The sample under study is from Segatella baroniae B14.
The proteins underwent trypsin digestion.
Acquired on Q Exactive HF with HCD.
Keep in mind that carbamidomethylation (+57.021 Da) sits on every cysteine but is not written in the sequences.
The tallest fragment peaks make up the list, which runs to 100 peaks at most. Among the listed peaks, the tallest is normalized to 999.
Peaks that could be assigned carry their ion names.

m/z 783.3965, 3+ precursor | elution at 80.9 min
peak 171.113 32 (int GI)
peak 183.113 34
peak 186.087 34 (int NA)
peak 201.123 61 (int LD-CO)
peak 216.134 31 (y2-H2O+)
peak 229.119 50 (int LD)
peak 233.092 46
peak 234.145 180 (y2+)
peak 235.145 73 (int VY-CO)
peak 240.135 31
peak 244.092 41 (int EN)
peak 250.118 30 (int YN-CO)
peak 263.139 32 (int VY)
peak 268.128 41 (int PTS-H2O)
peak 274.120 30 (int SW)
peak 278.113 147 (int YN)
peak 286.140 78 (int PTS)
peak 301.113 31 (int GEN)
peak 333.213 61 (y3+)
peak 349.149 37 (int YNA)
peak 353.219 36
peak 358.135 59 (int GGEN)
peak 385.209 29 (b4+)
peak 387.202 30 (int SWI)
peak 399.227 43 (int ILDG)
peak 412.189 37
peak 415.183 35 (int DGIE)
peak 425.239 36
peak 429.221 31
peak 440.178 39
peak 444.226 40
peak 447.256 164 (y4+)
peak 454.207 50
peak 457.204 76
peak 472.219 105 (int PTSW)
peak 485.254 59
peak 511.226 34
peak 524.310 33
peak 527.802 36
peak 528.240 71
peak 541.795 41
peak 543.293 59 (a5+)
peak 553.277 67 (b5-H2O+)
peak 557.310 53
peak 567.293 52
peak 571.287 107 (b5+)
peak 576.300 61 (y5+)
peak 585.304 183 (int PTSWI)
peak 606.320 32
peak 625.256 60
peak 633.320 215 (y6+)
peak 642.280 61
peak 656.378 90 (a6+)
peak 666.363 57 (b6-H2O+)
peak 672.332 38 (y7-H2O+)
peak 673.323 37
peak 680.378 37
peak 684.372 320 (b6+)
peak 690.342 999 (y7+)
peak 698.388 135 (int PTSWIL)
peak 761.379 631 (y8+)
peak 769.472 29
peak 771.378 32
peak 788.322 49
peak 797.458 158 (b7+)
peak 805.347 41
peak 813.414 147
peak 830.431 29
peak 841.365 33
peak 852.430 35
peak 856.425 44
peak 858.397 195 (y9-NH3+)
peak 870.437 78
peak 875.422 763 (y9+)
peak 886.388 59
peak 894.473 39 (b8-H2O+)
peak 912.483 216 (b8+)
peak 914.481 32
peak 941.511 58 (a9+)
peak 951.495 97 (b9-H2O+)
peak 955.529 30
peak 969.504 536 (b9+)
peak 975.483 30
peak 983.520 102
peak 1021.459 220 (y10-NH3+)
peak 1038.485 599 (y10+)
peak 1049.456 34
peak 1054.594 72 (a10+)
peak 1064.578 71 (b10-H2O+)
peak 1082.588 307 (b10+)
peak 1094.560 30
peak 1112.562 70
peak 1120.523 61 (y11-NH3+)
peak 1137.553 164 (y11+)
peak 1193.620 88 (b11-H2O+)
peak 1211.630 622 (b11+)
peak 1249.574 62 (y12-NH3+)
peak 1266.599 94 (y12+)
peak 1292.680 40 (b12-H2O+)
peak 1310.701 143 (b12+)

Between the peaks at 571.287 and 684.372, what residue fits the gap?
The distance between the peaks is 113.085, which fits the residue mass of leucine or isoleucine (L/I), 113.084.

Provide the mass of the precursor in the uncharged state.
2347.168 Da, where the mass equals 3 times (m/z − 1.00728).

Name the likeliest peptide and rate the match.
VPTSWILDGIEVYNAGGENVSK
How sure: highly likely, 85%
Other candidates: PVTSWILDGIEVYNAGGENVSK (less likely, 10%)
These differ by one swap of neighbours.

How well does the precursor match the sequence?
The calculated m/z comes out at 783.3971, for an error of -0.8 ppm.

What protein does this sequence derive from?
Uncharacterized protein (PBR_0434, D8DUF4), residues 261 to 282.